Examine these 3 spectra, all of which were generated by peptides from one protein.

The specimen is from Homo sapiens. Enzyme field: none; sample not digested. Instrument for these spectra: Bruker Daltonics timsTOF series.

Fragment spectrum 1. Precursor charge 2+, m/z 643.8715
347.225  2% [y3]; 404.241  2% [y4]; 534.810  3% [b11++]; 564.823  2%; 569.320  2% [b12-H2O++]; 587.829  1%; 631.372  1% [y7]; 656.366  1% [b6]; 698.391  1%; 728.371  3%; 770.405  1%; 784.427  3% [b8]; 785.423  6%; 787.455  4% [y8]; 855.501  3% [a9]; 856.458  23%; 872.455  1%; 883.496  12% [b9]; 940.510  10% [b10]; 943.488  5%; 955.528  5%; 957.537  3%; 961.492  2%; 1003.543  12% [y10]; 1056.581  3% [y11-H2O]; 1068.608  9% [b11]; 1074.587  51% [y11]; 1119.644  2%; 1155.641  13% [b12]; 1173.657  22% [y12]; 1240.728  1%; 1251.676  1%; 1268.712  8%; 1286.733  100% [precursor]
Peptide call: IVASERAGVGKSL
Match confidence: 0.99

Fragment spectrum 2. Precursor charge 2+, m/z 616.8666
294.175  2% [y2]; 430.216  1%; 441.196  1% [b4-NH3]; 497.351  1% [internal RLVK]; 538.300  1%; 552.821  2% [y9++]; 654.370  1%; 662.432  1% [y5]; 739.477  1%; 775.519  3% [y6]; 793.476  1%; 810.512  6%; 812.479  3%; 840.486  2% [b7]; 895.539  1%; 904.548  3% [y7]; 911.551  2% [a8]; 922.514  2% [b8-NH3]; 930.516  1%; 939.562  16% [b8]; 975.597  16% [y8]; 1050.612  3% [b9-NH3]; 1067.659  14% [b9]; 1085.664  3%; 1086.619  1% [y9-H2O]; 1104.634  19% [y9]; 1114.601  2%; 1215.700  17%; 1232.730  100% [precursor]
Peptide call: KEAELRLVKF
Match confidence: 0.99

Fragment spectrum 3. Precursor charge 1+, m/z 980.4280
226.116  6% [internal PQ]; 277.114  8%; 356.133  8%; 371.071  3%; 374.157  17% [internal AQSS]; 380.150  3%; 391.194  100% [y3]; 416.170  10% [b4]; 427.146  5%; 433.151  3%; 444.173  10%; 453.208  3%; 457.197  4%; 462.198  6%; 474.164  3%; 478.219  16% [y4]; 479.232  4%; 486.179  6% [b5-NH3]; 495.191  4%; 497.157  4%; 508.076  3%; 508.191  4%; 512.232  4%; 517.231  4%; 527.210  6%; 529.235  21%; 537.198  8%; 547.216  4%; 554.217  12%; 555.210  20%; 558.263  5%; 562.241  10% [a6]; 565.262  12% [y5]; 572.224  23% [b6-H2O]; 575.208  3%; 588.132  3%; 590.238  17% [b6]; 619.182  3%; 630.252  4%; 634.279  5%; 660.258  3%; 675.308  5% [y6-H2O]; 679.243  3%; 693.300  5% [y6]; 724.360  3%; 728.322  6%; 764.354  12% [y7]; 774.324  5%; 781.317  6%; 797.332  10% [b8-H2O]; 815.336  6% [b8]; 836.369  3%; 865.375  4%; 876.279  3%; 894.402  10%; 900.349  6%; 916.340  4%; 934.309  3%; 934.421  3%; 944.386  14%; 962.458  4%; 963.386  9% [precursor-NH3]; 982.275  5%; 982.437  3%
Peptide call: SEAQSSPQF
Match confidence: 0.99

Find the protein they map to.
E3 ubiquitin-protein ligase RNF213 (RNF213, Q63HN8).